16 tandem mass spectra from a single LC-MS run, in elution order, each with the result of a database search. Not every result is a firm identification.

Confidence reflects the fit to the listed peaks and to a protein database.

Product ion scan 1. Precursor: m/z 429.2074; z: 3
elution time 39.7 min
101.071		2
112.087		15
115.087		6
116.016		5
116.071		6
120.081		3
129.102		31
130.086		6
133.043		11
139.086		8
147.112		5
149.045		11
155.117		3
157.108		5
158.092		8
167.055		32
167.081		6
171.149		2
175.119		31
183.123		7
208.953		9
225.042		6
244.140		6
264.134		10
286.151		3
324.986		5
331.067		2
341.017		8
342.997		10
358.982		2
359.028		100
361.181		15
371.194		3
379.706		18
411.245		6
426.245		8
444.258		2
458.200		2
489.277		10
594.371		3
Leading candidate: RSS(ph)LC(cam)LKGER
How sure: good
Alternatives: RS(ph)SLC(cam)LKGER [speculative]
Backbone bonds with an ion: 4 of 9
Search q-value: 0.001
Fragment annotation (top candidate):
| m/z | ion |
|---|---|
| 175.12 | y1 |
| 112.09 | immonium R-NH3 |
| 361.18 | y3 |
| 133.04 | immonium C(cam) |
| 489.28 | y4 |
| 158.09 | y1-NH3 |
| 426.25 | b4-H3PO4 |
| 244.14 | b2 |
| 157.11 | y1-H2O |
| 286.15 | y2-H2O |

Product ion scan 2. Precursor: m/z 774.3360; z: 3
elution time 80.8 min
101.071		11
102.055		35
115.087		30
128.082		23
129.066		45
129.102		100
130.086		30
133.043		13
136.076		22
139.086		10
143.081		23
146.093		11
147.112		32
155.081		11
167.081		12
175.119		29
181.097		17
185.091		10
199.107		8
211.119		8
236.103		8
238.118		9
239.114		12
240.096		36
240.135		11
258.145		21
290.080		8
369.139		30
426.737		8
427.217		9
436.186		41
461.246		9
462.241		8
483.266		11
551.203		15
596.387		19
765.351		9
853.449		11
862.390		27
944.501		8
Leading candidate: QQEVTRKSAPS(ph)S(ph)PTLDC(cam)EK
How sure: tentative
Alternatives: QQEVTRKS(ph)APSS(ph)PTLDC(cam)EK [speculative]; QQEVTRKS(ph)APS(ph)SPTLDC(cam)EK [speculative]
Fragment annotation (top candidate):
| m/z | ion |
|---|---|
| 129.10 | y1-H2O |
| 436.19 | y3 |
| 240.10 | b2-NH3 |
| 102.06 | immonium E |
| 147.11 | y1 |
| 369.14 | b3-NH3 |
| 130.09 | y1-NH3 |
| 862.39 | y7 |
| 258.15 | y2-H2O |
| 551.20 | y4 |
| 133.04 | immonium C(cam) |
| 239.11 | b2-H2O |
| 101.07 | a1 |
| 853.45 | b7-NH3 |
| 427.22 | internal PTLD |
| 765.35 | y6 |
| 426.74 | b7-H2O²⁺ |

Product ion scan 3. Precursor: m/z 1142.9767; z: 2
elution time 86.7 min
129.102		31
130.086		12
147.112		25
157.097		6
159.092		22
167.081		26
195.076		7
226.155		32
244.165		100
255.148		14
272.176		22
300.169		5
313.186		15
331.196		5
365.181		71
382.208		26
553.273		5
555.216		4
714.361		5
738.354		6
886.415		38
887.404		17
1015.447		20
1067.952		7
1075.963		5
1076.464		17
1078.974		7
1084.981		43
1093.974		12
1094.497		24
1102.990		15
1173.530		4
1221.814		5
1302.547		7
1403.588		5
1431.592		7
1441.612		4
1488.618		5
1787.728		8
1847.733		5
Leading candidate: WLNSGRGDEASEEGQNGS(ph)SPK
How sure: fair
Alternatives: WLNSGRGDEASEEGQNGSS(ph)PK [speculative]
Fragment annotation (top candidate):
| m/z | ion |
|---|---|
| 244.17 | y2 |
| 886.42 | b8 |
| 226.16 | y2-H2O |
| 129.10 | y1-H2O |
| 147.11 | y1 |
| 159.09 | immonium W |
| 272.18 | a2 |
| 1015.45 | b9 |
| 313.19 | y3-H2O |
| 1093.97 | precursor-H3PO4²⁺ |
| 130.09 | y1-NH3 |
| 1787.73 | b17 |
| 1431.59 | b13 |
| 1302.55 | b12 |
| 300.17 | b2 |
| 714.36 | b6 |
| 1488.62 | b14 |
| 331.20 | y3 |
| 1173.53 | b11 |
| 555.22 | y5 |

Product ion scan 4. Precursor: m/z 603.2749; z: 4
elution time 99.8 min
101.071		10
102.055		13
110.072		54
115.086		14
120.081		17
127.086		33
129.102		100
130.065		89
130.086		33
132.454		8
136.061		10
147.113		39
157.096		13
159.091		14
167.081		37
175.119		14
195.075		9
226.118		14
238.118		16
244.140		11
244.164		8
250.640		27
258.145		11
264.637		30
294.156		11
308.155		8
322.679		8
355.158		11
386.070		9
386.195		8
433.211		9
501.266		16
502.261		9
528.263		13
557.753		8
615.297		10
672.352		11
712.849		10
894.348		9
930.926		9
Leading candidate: SRFHSPSTTWS(ph)PNKDTPQEK
How sure: speculative
Alternatives: SRFHSPSTTWSPNKDT(ph)PQEK [speculative]; SRFHSPS(ph)TTWSPNKDTPQEK [speculative]
Fragment annotation (top candidate):
| m/z | ion |
|---|---|
| 129.10 | y1-H2O |
| 110.07 | immonium H |
| 147.11 | y1 |
| 130.09 | y1-NH3 |
| 264.64 | b4²⁺ |
| 120.08 | immonium F |
| 238.12 | b6³⁺ |
| 501.27 | y4 |
| 159.09 | immonium W |
| 528.26 | b4 |
| 102.06 | immonium E |
| 258.15 | y2-H2O |
| 244.14 | b2 |
| 355.16 | internal PQE |
| 101.07 | immonium Q |
| 615.30 | b5 |
| 308.16 | b5²⁺ |

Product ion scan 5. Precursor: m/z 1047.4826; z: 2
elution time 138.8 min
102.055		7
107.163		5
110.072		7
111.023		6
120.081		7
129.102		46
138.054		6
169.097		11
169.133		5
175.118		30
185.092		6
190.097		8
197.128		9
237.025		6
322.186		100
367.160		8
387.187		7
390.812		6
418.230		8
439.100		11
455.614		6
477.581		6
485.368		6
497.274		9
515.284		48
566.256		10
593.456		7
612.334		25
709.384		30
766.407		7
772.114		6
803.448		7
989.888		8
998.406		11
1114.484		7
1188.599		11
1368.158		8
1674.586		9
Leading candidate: VPASETS(ph)PGPPPMGPPPPSSK
How sure: fair
Alternatives: VPASET(ph)SPGPPPMGPPPPSSK [speculative]; VPAS(ph)ETSPGPPPMGPPPPSSK [speculative]
Fragment annotation (top candidate):
| m/z | ion |
|---|---|
| 515.28 | y5 |
| 129.10 | y1-H2O |
| 709.38 | y7 |
| 612.33 | y6 |
| 1188.60 | y12 |
| 497.27 | y5-H2O |
| 197.13 | b2 |
| 418.23 | y4 |
| 766.41 | y8 |
| 102.06 | immonium E |
| 169.13 | a2 |

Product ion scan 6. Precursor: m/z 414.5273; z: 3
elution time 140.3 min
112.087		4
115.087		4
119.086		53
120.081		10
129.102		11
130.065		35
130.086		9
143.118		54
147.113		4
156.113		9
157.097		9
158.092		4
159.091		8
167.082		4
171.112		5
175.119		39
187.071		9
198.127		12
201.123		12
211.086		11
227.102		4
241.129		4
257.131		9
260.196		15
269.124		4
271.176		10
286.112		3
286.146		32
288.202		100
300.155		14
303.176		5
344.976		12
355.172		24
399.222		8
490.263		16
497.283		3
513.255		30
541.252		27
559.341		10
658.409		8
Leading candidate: RES(ph)WISDIR
How sure: firm
Backbone bonds with an ion: 4 of 8
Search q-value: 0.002
Fragment annotation:
| m/z | ion |
|---|---|
| 288.20 | y2 |
| 175.12 | y1 |
| 286.15 | b2 |
| 541.25 | b4-H3PO4 |
| 355.17 | b3-H3PO4 |
| 490.26 | y4 |
| 201.12 | internal IS |
| 271.18 | y2-NH3 |
| 159.09 | immonium W |
| 158.09 | y1-NH3 |
| 112.09 | immonium R-NH3 |
| 269.12 | b2-NH3 |

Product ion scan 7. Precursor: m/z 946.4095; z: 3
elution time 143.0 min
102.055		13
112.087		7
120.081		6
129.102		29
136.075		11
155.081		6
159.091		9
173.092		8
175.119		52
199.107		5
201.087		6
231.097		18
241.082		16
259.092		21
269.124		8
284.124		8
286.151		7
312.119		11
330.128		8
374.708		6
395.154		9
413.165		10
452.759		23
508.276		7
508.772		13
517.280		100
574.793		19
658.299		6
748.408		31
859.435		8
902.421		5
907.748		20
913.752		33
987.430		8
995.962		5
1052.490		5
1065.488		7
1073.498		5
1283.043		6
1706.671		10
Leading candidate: EEATYGVWAERDS(ph)DDERPSFGGKR
How sure: good
Backbone bonds with an ion: 7 of 23
Fragment annotation:
| m/z | ion |
|---|---|
| 517.28 | y9²⁺ |
| 175.12 | y1 |
| 913.75 | precursor-H3PO4³⁺ |
| 748.41 | y7 |
| 452.76 | y8²⁺ |
| 259.09 | b2 |
| 574.79 | y10²⁺ |
| 231.10 | a2 |
| 241.08 | b2-H2O |
| 102.06 | a1 |
| 136.08 | immonium Y |
| 312.12 | b3-H2O |
| 413.17 | b4-H2O |
| 159.09 | immonium W |
| 173.09 | internal AT |
| 330.13 | b3 |
| 508.28 | y9-H2O²⁺ |
| 286.15 | internal ER |
| 112.09 | immonium R-NH3 |
| 155.08 | internal AT-H2O |
| 374.71 | y7²⁺ |
| 201.09 | internal EA |
| 120.08 | immonium F |
| 902.42 | y16-H3PO4²⁺ |
| 1073.50 | y19-H3PO4²⁺ |

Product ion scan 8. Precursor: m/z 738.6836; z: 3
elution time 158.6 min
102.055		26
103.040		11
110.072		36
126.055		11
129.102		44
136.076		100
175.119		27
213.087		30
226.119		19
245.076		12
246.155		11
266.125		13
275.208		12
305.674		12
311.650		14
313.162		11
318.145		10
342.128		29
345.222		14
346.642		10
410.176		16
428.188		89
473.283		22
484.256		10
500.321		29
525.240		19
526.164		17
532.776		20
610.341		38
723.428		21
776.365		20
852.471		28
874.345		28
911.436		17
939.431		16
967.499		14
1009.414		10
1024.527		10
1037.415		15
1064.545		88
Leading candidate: DRSS(ph)PPPGYIPDELHQVAR
How sure: fair
Alternatives: DRS(ph)SPPPGYIPDELHQVAR [speculative]
Fragment annotation (top candidate):
| m/z | ion |
|---|---|
| 136.08 | immonium Y |
| 428.19 | b4-H3PO4 |
| 1064.55 | y9 |
| 610.34 | y5 |
| 110.07 | immonium H |
| 213.09 | internal PD |
| 342.13 | internal PDE |
| 852.47 | y7 |
| 874.35 | b8 |
| 175.12 | y1 |
| 102.06 | immonium E |
| 473.28 | y4 |
| 723.43 | y6 |
| 776.37 | b8-H3PO4 |
| 532.78 | y9²⁺ |
| 525.24 | b5-H3PO4 |
| 526.16 | b4 |
| 939.43 | b9-H3PO4 |
| 1037.42 | b9 |
| 311.65 | b6-H3PO4²⁺ |
| 967.50 | y8 |
| 345.22 | y3 |
| 266.13 | internal HQ |
| 305.67 | y5²⁺ |
| 245.08 | internal DE |
| 246.16 | y2 |
| 484.26 | y8²⁺ |
| 1009.41 | a9 |
| 318.15 | internal PGY |

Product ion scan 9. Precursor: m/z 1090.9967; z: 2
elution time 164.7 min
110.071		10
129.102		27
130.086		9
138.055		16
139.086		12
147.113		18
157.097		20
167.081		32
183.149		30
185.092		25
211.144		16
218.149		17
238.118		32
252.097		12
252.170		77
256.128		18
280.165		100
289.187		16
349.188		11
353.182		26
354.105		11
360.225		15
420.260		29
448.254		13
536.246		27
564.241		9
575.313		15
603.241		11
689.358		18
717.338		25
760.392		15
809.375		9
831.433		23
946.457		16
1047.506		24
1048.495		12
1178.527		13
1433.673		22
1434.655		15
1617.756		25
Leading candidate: VSS(ph)PLPSPSAMTDAANSQAAAK
How sure: fair
Alternatives: VS(ph)SPLPSPSAMTDAANSQAAAK [speculative]
Fragment annotation (top candidate):
| m/z | ion |
|---|---|
| 536.25 | a5 |
| 129.10 | y1-H2O |
| 353.18 | b4-H3PO4 |
| 1617.76 | y17 |
| 717.34 | y15²⁺ |
| 1047.51 | y11 |
| 831.43 | y9 |
| 1433.67 | y15 |
| 147.11 | y1 |
| 256.13 | b3-H3PO4 |
| 689.36 | y7 |
| 218.15 | y2 |
| 946.46 | y10 |
| 289.19 | y3 |
| 575.31 | y6 |
| 760.39 | y8 |
| 360.23 | y4 |
| 354.11 | b3 |
| 603.24 | internal PSAMTD |
| 130.09 | y1-NH3 |
| 564.24 | b5 |
| 809.38 | y17²⁺ |

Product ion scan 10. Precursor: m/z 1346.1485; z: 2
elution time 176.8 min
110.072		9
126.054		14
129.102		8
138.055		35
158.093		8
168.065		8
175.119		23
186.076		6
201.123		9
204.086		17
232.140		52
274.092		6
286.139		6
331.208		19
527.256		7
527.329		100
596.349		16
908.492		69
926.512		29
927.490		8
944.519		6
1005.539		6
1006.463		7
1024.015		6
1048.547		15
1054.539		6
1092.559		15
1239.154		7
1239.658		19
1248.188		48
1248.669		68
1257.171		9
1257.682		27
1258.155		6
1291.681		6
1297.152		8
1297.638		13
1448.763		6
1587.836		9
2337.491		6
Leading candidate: SLLGDSAPTLHLNKGT(ph)PSQS(ph)PVVGR
How sure: good
Backbone bonds with an ion: 7 of 24
Fragment annotation:
| m/z | ion |
|---|---|
| 527.33 | y5 |
| 908.49 | y9-H3PO4 |
| 232.14 | y2 |
| 175.12 | y1 |
| 331.21 | y3 |
| 596.35 | y6-H3PO4 |
| 1092.56 | b11 |
| 1587.84 | b16-H3PO4 |
| 201.12 | b2 |
| 110.07 | immonium H |
| 1297.15 | precursor-H3PO4²⁺ |
| 158.09 | y1-NH3 |
| 1006.46 | y9 |
| 1054.54 | y20-H3PO4²⁺ |
| 286.14 | internal LGD |

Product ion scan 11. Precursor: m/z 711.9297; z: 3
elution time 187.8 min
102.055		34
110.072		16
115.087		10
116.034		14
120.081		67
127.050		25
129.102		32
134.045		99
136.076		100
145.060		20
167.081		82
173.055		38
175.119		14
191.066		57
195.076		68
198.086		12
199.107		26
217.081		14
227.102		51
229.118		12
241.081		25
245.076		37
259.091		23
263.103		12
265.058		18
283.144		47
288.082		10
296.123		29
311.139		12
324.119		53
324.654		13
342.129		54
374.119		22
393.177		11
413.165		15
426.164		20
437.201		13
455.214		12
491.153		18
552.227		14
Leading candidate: YFDEEEPEDAPS(ph)PELDGD
How sure: tentative
Fragment annotation:
| m/z | ion |
|---|---|
| 136.08 | immonium Y |
| 134.05 | y1 |
| 120.08 | immonium F |
| 191.07 | y2 |
| 342.13 | internal PED |
| 324.12 | internal PED-H2O |
| 283.14 | a2 |
| 173.06 | y2-H2O |
| 102.06 | immonium E |
| 374.12 | internal DEE |
| 426.16 | b3 |
| 491.15 | internal PS(ph)PE |
| 413.17 | internal PEDA |
| 116.03 | y1-H2O |
| 311.14 | b2 |
| 455.21 | internal PELD |
| 288.08 | y3-H2O |

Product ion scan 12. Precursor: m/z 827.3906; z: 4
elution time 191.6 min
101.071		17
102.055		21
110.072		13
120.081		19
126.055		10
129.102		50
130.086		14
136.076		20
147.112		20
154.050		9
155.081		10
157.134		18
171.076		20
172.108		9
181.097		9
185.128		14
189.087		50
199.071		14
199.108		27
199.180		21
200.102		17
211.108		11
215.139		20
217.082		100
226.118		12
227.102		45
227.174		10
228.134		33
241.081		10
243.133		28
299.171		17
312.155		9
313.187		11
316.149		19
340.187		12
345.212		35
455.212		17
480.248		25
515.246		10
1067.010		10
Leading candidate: SEVQAIIESTPELDMDKDLSGY(ph)KGSSTPTK
How sure: speculative
Alternatives: SEVQAIIEST(ph)PELDMDKDLSGYKGSSTPTK [speculative]; SEVQAIIESTPELDMDKDLSGYKGSST(ph)PTK [speculative]; SEVQAIIESTPELDMDKDLSGYKGS(ph)STPTK [speculative]
Fragment annotation (top candidate):
| m/z | ion |
|---|---|
| 217.08 | b2 |
| 129.10 | y1-H2O |
| 189.09 | a2 |
| 345.21 | y3 |
| 102.06 | immonium E |
| 147.11 | y1 |
| 136.08 | immonium Y |
| 316.15 | b3 |
| 299.17 | internal VQA |
| 455.21 | internal PELD |
| 101.07 | immonium Q |
| 199.07 | b2-H2O |
| 130.09 | y1-NH3 |
| 340.19 | internal PEL |
| 313.19 | internal QAI |
| 515.25 | b5 |

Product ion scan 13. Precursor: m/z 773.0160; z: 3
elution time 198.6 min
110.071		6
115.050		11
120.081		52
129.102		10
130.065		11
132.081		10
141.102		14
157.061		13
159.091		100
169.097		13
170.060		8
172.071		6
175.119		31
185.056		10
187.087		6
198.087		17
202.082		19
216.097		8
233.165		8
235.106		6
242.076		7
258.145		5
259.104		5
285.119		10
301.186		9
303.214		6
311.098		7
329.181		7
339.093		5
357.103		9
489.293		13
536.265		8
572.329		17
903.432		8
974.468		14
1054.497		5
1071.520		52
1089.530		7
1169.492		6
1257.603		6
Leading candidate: SNGDFLASGLWPAESDT(ph)WKR
How sure: good
Alternatives: SNGDFLASGLWPAES(ph)DTWKR [speculative]
Backbone bonds with an ion: 6 of 19
Fragment annotation (top candidate):
| m/z | ion |
|---|---|
| 159.09 | immonium W |
| 120.08 | immonium F |
| 1071.52 | y9-H3PO4 |
| 175.12 | y1 |
| 202.08 | b2 |
| 572.33 | y4-H3PO4 |
| 198.09 | internal ASG-H2O |
| 141.10 | internal PA-CO |
| 974.47 | y8-H3PO4 |
| 489.29 | y3 |
| 169.10 | internal PA |
| 185.06 | b2-NH3 |
| 357.10 | b4-NH3 |
| 903.43 | y7-H3PO4 |
| 536.27 | y9-H3PO4²⁺ |
| 216.10 | internal ASG |
| 329.18 | internal LASG |
| 242.08 | b3-NH3 |
| 1169.49 | y9 |
| 1257.60 | y10-H3PO4 |
| 172.07 | internal NG |
| 303.21 | y2 |
| 259.10 | b3 |
| 258.15 | internal SGL |

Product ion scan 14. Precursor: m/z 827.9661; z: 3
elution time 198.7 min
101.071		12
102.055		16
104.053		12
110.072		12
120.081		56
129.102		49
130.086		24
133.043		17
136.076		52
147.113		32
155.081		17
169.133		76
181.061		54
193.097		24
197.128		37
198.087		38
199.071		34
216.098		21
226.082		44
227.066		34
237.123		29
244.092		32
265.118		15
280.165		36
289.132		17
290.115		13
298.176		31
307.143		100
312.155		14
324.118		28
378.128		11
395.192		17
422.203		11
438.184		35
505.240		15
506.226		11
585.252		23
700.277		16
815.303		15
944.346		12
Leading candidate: QDPVTYIS(ph)ET(ph)DEEDDFMC(cam)K
How sure: speculative
Alternatives: QDPVT(ph)YIS(ph)ETDEEDDFMC(cam)K [speculative]; QDPVTY(ph)IS(ph)ETDEEDDFMC(cam)K [speculative]; QDPVT(ph)Y(ph)ISETDEEDDFMC(cam)K [speculative]
Fragment annotation (top candidate):
| m/z | ion |
|---|---|
| 307.14 | y2 |
| 169.13 | internal PV-CO |
| 120.08 | immonium F |
| 136.08 | immonium Y |
| 129.10 | y1-H2O |
| 226.08 | b2-H2O |
| 197.13 | internal PV |
| 280.17 | internal PVT-H2O |
| 438.18 | y3 |
| 227.07 | b2-NH3 |
| 244.09 | b2 |
| 147.11 | y1 |
| 298.18 | internal PVT |
| 237.12 | internal TY-CO |
| 324.12 | b3-NH3 |
| 130.09 | y1-NH3 |
| 585.25 | y4 |
| 216.10 | a2 |
| 133.04 | immonium C(cam) |
| 289.13 | y2-H2O |
| 102.06 | immonium E |
| 700.28 | y5 |
| 815.30 | y6 |
| 265.12 | internal TY |
| 312.16 | internal DPV |
| 290.12 | y2-NH3 |
| 944.35 | y7 |
| 101.07 | a1 |
| 104.05 | immonium M |
| 422.20 | b4-H2O |
| 378.13 | internal DDF |

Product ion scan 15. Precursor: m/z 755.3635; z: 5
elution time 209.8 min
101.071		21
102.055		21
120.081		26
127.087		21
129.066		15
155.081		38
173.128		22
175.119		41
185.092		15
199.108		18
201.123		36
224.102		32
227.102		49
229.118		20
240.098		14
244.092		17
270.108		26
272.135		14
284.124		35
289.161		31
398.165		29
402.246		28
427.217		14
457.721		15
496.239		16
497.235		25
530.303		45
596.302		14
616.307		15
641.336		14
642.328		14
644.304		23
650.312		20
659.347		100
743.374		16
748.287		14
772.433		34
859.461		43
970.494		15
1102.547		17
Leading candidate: FPGDQVVNGAGPELSTGPS(ph)PGSPTLDIDQSIEQLNR
How sure: tentative
Alternatives: FPGDQVVNGAGPELSTGPSPGS(ph)PTLDIDQSIEQLNR [speculative]; FPGDQVVNGAGPELS(ph)TGPSPGSPTLDIDQSIEQLNR [speculative]; FPGDQVVNGAGPELST(ph)GPSPGSPTLDIDQSIEQLNR [speculative]
Fragment annotation (top candidate):
| m/z | ion |
|---|---|
| 659.35 | y5 |
| 227.10 | internal PE |
| 530.30 | y4 |
| 859.46 | y7 |
| 175.12 | y1 |
| 155.08 | internal PG |
| 201.12 | internal LS |
| 284.12 | internal GPE |
| 772.43 | y6 |
| 289.16 | y2 |
| 398.17 | internal PGDQ |
| 402.25 | y3 |
| 270.11 | internal PGD |
| 120.08 | immonium F |
| 497.24 | internal PGDQV |
| 644.30 | b6 |
| 173.13 | internal LS-CO |
| 101.07 | immonium Q |
| 102.06 | immonium E |
| 127.09 | internal PG-CO |
| 229.12 | internal LD |
| 199.11 | internal PT |
| 244.09 | internal DQ |
| 1102.55 | y9 |
| 743.37 | b7 |
| 970.49 | y8-NH3 |
| 129.07 | internal GA |
| 616.31 | a6 |
| 185.09 | internal SP |
| 596.30 | internal PGDQVV |
| 641.34 | y5-H2O |
| 272.14 | y2-NH3 |
| 427.22 | internal PELS |

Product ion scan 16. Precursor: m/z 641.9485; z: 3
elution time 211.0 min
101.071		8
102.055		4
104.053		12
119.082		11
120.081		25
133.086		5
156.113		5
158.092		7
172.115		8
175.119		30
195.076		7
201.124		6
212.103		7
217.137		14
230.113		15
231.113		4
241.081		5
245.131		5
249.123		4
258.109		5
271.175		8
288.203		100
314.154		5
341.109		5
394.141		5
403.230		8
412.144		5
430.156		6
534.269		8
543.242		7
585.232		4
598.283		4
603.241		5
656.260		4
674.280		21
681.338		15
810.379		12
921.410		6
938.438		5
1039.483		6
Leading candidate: MLS(ph)SSDAITQEFMDLR
How sure: tentative
Alternatives: MLSSS(ph)DAITQEFMDLR [speculative]; MLSS(ph)SDAITQEFMDLR [speculative]
Fragment annotation (top candidate):
| m/z | ion |
|---|---|
| 288.20 | y2 |
| 175.12 | y1 |
| 120.08 | immonium F |
| 674.28 | b7-H3PO4 |
| 230.11 | internal TQ |
| 681.34 | y5 |
| 217.14 | a2 |
| 810.38 | y6 |
| 104.05 | immonium M |
| 403.23 | y3 |
| 271.18 | y2-NH3 |
| 534.27 | y4 |
| 101.07 | immonium Q |
| 158.09 | y1-NH3 |
| 212.10 | internal TQ-H2O |
| 1039.48 | y8 |
| 921.41 | y7-NH3 |
| 394.14 | internal FMD |
| 603.24 | b6-H3PO4 |
| 938.44 | y7 |
| 314.15 | b3-H3PO4 |
| 245.13 | b2 |
| 258.11 | internal QE |
| 102.06 | immonium E |

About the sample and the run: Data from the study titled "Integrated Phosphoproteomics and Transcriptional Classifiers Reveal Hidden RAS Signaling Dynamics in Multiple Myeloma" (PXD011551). This sample is of Homo sapiens origin. The proteins underwent trypsin digestion. These are HCD spectra acquired on Q Exactive Plus.